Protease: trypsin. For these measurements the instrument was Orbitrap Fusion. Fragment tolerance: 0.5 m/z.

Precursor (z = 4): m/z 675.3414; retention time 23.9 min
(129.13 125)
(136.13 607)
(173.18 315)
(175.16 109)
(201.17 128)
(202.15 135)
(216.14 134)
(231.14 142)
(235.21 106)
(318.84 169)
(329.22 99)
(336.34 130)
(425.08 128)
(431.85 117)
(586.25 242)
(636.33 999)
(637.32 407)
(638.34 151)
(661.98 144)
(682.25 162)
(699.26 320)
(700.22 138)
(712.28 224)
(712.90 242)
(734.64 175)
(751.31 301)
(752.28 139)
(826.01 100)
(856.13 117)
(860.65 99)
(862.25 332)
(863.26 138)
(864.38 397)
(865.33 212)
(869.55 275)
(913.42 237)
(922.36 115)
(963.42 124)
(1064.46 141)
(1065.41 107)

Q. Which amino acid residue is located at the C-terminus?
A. That is arginine (R).

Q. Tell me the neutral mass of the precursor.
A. 2697.336 Da, i.e. (m/z − 1.00728) × 4.

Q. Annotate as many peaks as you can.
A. [(175.16, "y1 +R"), (425.08, "y3 +HL"), (636.33, "y5 +PN"), (318.84, "y5²⁺"), (751.31, "y6 +D"), (864.38, "y7 +L"), (963.42, "y8 +V"), (1064.46, "y9 +T"), (661.98, "y11²⁺ +EE"), (712.28, "y12²⁺ +T"), (826.01, "y14²⁺ +NI"), (869.55, "y15²⁺ +S"), (586.25, "b5"), (699.26, "b6 +I"), (431.85, "b7²⁺ +Y"), (682.25, "b6-NH3"), (862.25, "b7 or y22³⁺"), (136.13, "Imm-Y"), (637.32, "y5 iso1"), (700.22, "b6 iso1"), (752.28, "y6 iso1"), (865.33, "y7 iso1"), (1065.41, "y9 iso1")]

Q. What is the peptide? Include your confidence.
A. NNKNDIYVSNITEETVLDPNHLR (confidence 99%)

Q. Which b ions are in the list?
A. b5, b6 and b7.

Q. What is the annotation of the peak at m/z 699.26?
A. The ion b6 gives the peak at m/z 699.26; it corresponds to the first 6 residues (NNKNDI), charge 1+.

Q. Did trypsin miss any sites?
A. The missed-cleavage count is 1, with no cut after K3.

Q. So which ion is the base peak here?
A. The ion at m/z 636.33 is y5, corresponding to the last 5 residues (PNHLR), charge 1+.